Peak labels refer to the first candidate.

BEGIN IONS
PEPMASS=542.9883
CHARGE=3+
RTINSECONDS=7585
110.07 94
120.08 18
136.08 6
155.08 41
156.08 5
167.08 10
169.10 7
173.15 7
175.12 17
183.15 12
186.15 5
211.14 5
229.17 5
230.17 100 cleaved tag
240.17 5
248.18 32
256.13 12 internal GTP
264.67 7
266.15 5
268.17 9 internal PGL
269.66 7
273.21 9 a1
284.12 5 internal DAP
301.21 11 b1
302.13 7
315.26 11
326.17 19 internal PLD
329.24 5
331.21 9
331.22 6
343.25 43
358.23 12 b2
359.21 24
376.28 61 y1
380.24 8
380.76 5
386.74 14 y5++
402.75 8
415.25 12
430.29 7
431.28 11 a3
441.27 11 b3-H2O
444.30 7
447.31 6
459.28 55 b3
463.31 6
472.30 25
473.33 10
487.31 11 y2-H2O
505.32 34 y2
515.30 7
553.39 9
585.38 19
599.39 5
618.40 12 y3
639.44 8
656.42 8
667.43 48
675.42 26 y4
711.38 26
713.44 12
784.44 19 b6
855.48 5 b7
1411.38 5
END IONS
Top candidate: (tmt)-AGTPLDAPGLEK(tmt) (confidence 99%)
PTMs: a TMT 6/10/11-plex tag on the N-terminus and a TMT 6/10/11-plex tag on K12 | Theoretical neutral mass: 1625.9394 Da | Matched intensity: 41% | Bond coverage: 9 of 11 | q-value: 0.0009

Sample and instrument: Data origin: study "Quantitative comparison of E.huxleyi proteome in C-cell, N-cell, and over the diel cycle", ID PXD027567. Organism(s): Emiliania huxleyi. Protease used: trypsin. The instrument was Q Exactive HF, and the fragmentation method was HCD.